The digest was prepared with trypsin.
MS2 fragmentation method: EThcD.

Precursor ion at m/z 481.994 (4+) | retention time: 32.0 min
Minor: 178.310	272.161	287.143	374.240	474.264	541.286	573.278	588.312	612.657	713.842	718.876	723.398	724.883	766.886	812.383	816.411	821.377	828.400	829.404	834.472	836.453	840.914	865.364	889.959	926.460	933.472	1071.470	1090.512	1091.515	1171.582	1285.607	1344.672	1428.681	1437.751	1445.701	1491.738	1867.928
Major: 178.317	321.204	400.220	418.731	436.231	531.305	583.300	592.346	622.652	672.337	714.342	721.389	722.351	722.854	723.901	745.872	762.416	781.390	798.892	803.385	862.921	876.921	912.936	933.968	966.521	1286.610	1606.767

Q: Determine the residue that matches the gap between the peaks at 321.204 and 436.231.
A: Difference 115.027, in line with aspartate (D) (residue mass 115.027).

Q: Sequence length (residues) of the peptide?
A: The peptide has 15 residues.

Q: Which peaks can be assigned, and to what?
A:
865.364,z7
1090.512,z9
672.337,z11^2+
745.872,z12^2+
803.385,z13^2+
876.921,z14^2+
474.264,b7^2+
321.204,c2
436.231,c3
583.300,c4
836.453,c6
418.731,c6^2+
531.305,c8^2+
718.876,c11^2+
798.892,c12^2+
862.921,c13^2+
1091.515,z9+H
1344.672,z11+H
1491.738,z12+H
1606.767,z13+H

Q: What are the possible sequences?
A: RFDFRPKPDPYC(cam)QAK - near certain, 99%